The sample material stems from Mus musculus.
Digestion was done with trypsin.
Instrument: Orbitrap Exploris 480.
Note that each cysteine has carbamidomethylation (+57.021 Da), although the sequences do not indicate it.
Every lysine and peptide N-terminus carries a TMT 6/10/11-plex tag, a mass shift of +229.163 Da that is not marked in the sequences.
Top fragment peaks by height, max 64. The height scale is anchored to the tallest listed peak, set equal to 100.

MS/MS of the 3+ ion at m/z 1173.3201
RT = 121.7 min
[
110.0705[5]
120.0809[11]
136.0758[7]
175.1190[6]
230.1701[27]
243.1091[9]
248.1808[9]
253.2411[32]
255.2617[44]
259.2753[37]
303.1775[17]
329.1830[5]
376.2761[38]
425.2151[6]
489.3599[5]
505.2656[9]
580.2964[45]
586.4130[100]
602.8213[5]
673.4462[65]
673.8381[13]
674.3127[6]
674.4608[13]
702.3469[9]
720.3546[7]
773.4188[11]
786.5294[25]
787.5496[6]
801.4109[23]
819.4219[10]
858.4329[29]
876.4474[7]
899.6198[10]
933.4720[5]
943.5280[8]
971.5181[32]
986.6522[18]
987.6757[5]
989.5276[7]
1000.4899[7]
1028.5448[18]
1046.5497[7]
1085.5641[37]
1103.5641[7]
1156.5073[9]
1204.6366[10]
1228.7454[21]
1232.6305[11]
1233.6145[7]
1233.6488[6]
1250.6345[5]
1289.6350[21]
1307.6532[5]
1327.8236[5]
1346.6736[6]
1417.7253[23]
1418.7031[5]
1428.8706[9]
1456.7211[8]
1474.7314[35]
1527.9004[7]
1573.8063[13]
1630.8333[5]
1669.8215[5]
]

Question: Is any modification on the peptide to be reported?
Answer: No reportable modification.

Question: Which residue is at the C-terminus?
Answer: The residue is lysine (K).

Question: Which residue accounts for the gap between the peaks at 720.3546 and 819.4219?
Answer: The spacing comes out at 99.0673. That corresponds to valine (V), residue mass 99.0684.

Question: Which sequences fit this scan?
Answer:
1) GSMGTGVGLGGFGGAGVGGITAVTVNQSLLSPLK: 0.98

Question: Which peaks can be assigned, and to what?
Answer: 586.4130 -> y3; 673.4462 -> y4; 376.2761 -> y1; 1085.5641 -> b11-H2O; 1474.7314 -> b16-H2O; 971.5181 -> b9-H2O; 858.4329 -> b8-H2O; 230.1701 -> cleaved tag; 786.5294 -> y5; 1417.7253 -> b15-H2O; 801.4109 -> b7-H2O; 1228.7454 -> y9; 1289.6350 -> b13-H2O; 1028.5448 -> b10-H2O; 986.6522 -> y7; 1573.8063 -> b17-H2O; 1232.6305 -> b12-H2O; 120.0809 -> immonium F; 899.6198 -> y6; 819.4219 -> b7; 243.1091 -> int. NQ; 702.3469 -> b6-H2O; 1428.8706 -> y11; 505.2656 -> b3; 989.5276 -> b9; 876.4474 -> b8; 1046.5497 -> b10; 1103.5641 -> b11; 720.3546 -> b6; 1346.6736 -> b14-H2O; 329.1830 -> int. QSL; 1307.6532 -> b13; 1250.6345 -> b12; 1327.8236 -> y10; 489.3599 -> y2; 1630.8333 -> b18-H2O

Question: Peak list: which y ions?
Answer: y1, y2, y3, y4, y5, y6, y7, y9, y10 and y11.

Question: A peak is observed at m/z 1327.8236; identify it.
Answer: m/z 1327.8236 is y10: the last 10 residues (VNQSLLSPLK), charge 1+.

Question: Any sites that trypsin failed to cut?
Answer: None.

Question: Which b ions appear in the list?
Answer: b3, b6, b7, b8, b9, b10, b11, b12 and b13.